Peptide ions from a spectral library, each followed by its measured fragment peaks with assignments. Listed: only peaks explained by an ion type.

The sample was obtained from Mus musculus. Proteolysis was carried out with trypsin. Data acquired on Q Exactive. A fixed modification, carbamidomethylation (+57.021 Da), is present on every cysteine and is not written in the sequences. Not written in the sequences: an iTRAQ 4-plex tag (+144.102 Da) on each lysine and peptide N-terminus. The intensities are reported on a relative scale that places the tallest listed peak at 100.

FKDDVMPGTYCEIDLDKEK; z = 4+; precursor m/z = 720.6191
	m/z = 104.053 abundance = 3 id = Imm-M
	m/z = 133.043 abundance = 3 id = Imm-C(cam)
	m/z = 136.076 abundance = 10 id = Imm-Y
	m/z = 145.109 abundance = 6 id = whole tag
	m/z = 155.082 abundance = 7 id = int(PG)
	m/z = 238.118 abundance = 5 id = int(PGT-H2O)
	m/z = 256.129 abundance = 9 id = int(PGT)
	m/z = 290.081 abundance = 6 id = int(CE)
	m/z = 291.216 abundance = 13 id = y1
	m/z = 324.101 abundance = 3 id = int(YC)
	m/z = 340.205 abundance = 14 id = b3++
	m/z = 346.731 abundance = 10 id = y3++
	m/z = 397.718 abundance = 100 id = b4++
	m/z = 402.247 abundance = 4 id = y2-H2O
	m/z = 420.257 abundance = 5 id = y2
	m/z = 447.253 abundance = 19 id = b5++
	m/z = 453.144 abundance = 2 id = int(YCE)
	m/z = 460.787 abundance = 9 id = y5++
	m/z = 512.773 abundance = 5 id = b6++
	m/z = 518.301 abundance = 4 id = y6++
	m/z = 574.843 abundance = 5 id = y7++
	m/z = 630.362 abundance = 2 id = y8-H2O++
	m/z = 639.365 abundance = 3 id = y8++
	m/z = 679.405 abundance = 5 id = b3
	m/z = 692.456 abundance = 15 id = y3
	m/z = 794.430 abundance = 29 id = b4
	m/z = 800.912 abundance = 4 id = y10++
	m/z = 807.484 abundance = 6 id = y4
	m/z = 865.505 abundance = 4 id = a5
	m/z = 879.947 abundance = 4 id = y12++
	m/z = 893.500 abundance = 15 id = b5
	m/z = 920.568 abundance = 8 id = y5
	m/z = 928.473 abundance = 4 id = y13++
	m/z = 1024.540 abundance = 7 id = b6
	m/z = 1035.595 abundance = 10 id = y6
	m/z = 1148.679 abundance = 4 id = y7
	m/z = 1277.732 abundance = 3 id = y8
Confidence in the match: very high

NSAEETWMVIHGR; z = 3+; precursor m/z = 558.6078
	m/z = 102.055 abundance = 5 id = Imm-E
	m/z = 104.053 abundance = 11 id = Imm-M
	m/z = 110.071 abundance = 14 id = Imm-H
	m/z = 145.108 abundance = 7 id = whole tag
	m/z = 159.092 abundance = 100 id = Imm-W
	m/z = 175.119 abundance = 17 id = y1
	m/z = 185.103 abundance = 13 id = y3++
	m/z = 195.088 abundance = 6 id = int(HG)
	m/z = 203.121 abundance = 5 id = int(MV-CO)
	m/z = 215.114 abundance = 3 id = y2-NH3
	m/z = 231.116 abundance = 3 id = int(MV)
	m/z = 232.140 abundance = 18 id = y2
	m/z = 241.645 abundance = 5 id = y4++
	m/z = 251.150 abundance = 10 id = int(IH)
	m/z = 259.151 abundance = 10 id = b1
	m/z = 260.139 abundance = 4 id = int(TW-CO)
	m/z = 288.135 abundance = 4 id = int(TW)
	m/z = 346.184 abundance = 8 id = b2
	m/z = 350.219 abundance = 5 id = int(VIH)
	m/z = 352.172 abundance = 17 id = y3-NH3
	m/z = 369.199 abundance = 38 id = y3
	m/z = 389.226 abundance = 5 id = a3
	m/z = 399.211 abundance = 5 id = b3-H2O
	m/z = 417.221 abundance = 21 id = b3
	m/z = 441.226 abundance = 4 id = y7-NH3++
	m/z = 465.257 abundance = 6 id = y4-NH3
	m/z = 482.283 abundance = 56 id = y4
	m/z = 518.270 abundance = 6 id = a4
	m/z = 546.264 abundance = 40 id = b4
	m/z = 564.324 abundance = 5 id = y5-NH3
	m/z = 581.351 abundance = 69 id = y5
	m/z = 647.312 abundance = 6 id = a5
	m/z = 675.307 abundance = 49 id = b5
	m/z = 695.366 abundance = 5 id = y6-NH3
	m/z = 712.392 abundance = 61 id = y6
	m/z = 748.360 abundance = 5 id = a6
	m/z = 758.344 abundance = 50 id = b6-H2O
	m/z = 776.354 abundance = 42 id = b6
	m/z = 898.473 abundance = 16 id = y7
	m/z = 934.437 abundance = 5 id = a7
	m/z = 944.425 abundance = 6 id = b7-H2O
	m/z = 962.436 abundance = 9 id = b7
	m/z = 1093.475 abundance = 4 id = b8
Confidence in the match: very high

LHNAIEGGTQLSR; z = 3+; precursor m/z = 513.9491
	m/z = 110.071 abundance = 11 id = Imm-H
	m/z = 145.109 abundance = 44 id = whole tag
	m/z = 158.092 abundance = 12 id = y1-NH3
	m/z = 175.119 abundance = 44 id = y1
	m/z = 198.130 abundance = 6 id = b2++
	m/z = 255.151 abundance = 100 id = b3++
	m/z = 258.193 abundance = 9 id = b1
	m/z = 262.151 abundance = 9 id = y2
	m/z = 290.670 abundance = 44 id = b4++
	m/z = 375.236 abundance = 12 id = y3
	m/z = 395.252 abundance = 28 id = b2
	m/z = 485.284 abundance = 6 id = y4-H2O
	m/z = 503.294 abundance = 9 id = y4
	m/z = 509.295 abundance = 31 id = b3
	m/z = 580.333 abundance = 42 id = b4
	m/z = 604.344 abundance = 7 id = y5
	m/z = 661.363 abundance = 9 id = y6
	m/z = 718.385 abundance = 54 id = y7
	m/z = 829.418 abundance = 17 id = y8-H2O
	m/z = 847.427 abundance = 54 id = y8
	m/z = 960.511 abundance = 7 id = y9
Confidence in the match: very high

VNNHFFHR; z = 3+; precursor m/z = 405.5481
	m/z = 110.071 abundance = 100 id = Imm-H
	m/z = 112.087 abundance = 5 id = Imm-R-NH3
	m/z = 120.081 abundance = 61 id = Imm-F
	m/z = 145.108 abundance = 81 id = whole tag
	m/z = 158.093 abundance = 18 id = y1-NH3
	m/z = 175.119 abundance = 71 id = y1
	m/z = 216.183 abundance = 16 id = a1
	m/z = 244.178 abundance = 18 id = b1
	m/z = 295.151 abundance = 13 id = y2-NH3
	m/z = 305.162 abundance = 8 id = b4++
	m/z = 312.178 abundance = 14 id = y2
	m/z = 358.221 abundance = 12 id = b2
	m/z = 444.268 abundance = 14 id = a3
	m/z = 459.246 abundance = 32 id = y3
	m/z = 472.264 abundance = 36 id = b3
	m/z = 581.329 abundance = 6 id = a4
	m/z = 592.296 abundance = 8 id = b4-NH3
	m/z = 606.315 abundance = 27 id = y4
	m/z = 609.323 abundance = 7 id = b4
Confidence in the match: very high